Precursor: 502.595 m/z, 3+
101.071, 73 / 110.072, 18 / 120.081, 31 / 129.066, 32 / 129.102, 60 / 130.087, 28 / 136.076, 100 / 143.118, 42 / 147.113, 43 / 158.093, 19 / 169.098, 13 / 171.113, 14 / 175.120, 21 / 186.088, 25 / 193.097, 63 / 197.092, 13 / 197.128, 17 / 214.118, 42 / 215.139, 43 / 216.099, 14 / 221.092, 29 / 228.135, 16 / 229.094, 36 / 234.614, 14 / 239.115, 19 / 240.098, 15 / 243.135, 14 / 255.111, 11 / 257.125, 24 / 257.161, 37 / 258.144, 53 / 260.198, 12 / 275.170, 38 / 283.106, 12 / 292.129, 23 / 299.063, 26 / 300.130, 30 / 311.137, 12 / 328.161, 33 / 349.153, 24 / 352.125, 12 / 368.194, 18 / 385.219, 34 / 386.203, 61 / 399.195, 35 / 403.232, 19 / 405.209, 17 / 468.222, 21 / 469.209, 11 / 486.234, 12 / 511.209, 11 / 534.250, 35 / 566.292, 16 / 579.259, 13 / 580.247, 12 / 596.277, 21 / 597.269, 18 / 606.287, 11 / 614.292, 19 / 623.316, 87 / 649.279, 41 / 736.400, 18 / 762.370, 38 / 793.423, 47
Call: VNNASQVGLGYQQK [very strong]
PTMs: none
Cleavages seen: 12 of 13
From protein: Voltage-dependent anion-selective channel (porin, Q94920)
Protein positions: 236-249
Protein's organism: Drosophila melanogaster
Observed mass: 1504.763 Da
Stretches of unproven order: V1-N2
Assignments:
147.113,y1
275.170,y2
403.232,y3
566.292,y4
623.316,y5
736.400,y6
793.423,y7
214.118,b2
328.161,b3
399.195,b4
486.234,b5
614.292,b6
129.102,y1-18
130.087,y1-17
257.161,y2-18
258.144,y2-17
385.219,y3-18
386.203,y3-17
606.287,y5-17
197.092,b2-17
311.137,b3-17
468.222,b5-18
469.209,b5-17
596.277,b6-18
597.269,b6-17
143.118,internal GL-28
158.093,internal NA-28
171.113,internal GL
186.088,internal NA
193.097,internal GY-28
216.099,internal SQ
221.092,internal GY
228.135,internal QV
229.094,internal NN
257.125,internal QQ
292.129,internal YQ
300.130,internal NNA
349.153,internal GYQ
101.071,imm Q
136.076,imm Y

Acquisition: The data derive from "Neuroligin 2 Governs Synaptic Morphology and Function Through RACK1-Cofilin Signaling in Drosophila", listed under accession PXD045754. The sample analysed here came from Drosophila melanogaster. Proteins were subjected to digestion with trypsin. Instrument: Q Exactive (fragmentation by HCD).